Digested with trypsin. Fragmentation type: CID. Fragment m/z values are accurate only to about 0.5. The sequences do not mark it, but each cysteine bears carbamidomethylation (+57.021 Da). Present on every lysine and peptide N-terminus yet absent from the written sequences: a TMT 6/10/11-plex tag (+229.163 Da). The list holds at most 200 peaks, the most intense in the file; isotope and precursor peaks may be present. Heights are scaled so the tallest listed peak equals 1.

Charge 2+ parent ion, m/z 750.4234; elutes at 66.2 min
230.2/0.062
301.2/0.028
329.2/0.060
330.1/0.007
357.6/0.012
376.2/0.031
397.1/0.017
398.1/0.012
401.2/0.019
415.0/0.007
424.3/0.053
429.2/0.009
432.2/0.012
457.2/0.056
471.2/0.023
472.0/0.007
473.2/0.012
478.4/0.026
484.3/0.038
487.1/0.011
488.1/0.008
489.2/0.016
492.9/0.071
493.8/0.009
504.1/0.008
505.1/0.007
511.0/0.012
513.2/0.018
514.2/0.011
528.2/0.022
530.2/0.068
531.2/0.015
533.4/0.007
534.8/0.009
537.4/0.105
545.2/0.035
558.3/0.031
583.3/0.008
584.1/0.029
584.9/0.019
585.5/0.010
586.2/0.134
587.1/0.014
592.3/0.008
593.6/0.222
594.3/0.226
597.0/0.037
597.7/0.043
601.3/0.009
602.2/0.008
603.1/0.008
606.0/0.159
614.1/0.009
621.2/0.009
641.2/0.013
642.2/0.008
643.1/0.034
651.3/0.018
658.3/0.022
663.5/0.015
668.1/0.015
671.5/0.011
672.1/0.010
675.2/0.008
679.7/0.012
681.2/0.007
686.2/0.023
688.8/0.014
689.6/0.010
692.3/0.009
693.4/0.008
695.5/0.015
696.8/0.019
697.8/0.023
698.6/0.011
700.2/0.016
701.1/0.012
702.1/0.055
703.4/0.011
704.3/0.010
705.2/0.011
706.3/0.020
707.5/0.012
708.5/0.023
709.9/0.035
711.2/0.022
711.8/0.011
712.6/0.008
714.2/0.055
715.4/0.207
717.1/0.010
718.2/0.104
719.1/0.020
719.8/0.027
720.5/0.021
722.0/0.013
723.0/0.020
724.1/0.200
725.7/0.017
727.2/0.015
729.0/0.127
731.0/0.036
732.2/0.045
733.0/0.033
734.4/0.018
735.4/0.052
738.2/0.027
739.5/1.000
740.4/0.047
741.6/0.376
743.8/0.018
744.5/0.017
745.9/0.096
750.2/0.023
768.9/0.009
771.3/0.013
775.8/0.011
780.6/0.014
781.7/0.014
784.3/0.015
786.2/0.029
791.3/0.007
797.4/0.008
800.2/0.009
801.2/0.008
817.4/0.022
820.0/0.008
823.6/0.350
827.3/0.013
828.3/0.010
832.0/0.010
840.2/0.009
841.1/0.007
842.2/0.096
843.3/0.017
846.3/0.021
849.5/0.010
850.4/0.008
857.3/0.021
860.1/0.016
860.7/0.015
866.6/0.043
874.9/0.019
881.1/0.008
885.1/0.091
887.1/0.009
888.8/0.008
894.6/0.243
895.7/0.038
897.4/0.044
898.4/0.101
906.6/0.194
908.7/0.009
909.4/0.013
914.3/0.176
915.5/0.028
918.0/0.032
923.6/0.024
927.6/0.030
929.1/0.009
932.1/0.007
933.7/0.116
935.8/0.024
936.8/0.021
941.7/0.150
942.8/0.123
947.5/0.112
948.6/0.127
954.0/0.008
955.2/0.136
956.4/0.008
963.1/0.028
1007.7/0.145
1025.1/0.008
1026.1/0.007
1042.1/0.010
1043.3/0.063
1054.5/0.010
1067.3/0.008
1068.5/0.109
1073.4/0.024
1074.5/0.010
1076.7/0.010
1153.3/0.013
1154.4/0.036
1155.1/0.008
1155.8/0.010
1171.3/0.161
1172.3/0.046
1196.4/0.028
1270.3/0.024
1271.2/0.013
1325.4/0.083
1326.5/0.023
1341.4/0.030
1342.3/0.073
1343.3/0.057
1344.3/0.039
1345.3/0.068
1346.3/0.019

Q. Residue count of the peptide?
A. 11 residues long.

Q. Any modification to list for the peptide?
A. No, nothing to report.

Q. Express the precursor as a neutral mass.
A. Neutral mass: 1498.832 Da; formula: (m/z − 1.00728) × 2.

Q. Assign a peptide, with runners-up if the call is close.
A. VQEGAQILQER
Probability: 99%
Alternatives: -

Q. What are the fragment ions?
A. b2 = 457.2, y4 = 545.2, a3 = 558.3, b3 = 586.2, b3 isotope = 587.1, b4 = 643.1, y5 = 658.3, b5 = 714.2, p-H2O++ = 741.6, y6 = 786.2, b6 = 842.2, b6 isotope = 843.3, y7 = 857.3, y8 = 914.3, b7 = 955.2, y9 = 1043.3, b8 = 1068.5, y10-NH3 = 1154.4, y10 = 1171.3, y10 isotope = 1172.3, b9 = 1196.4, b10 = 1325.4, b10 isotope = 1326.5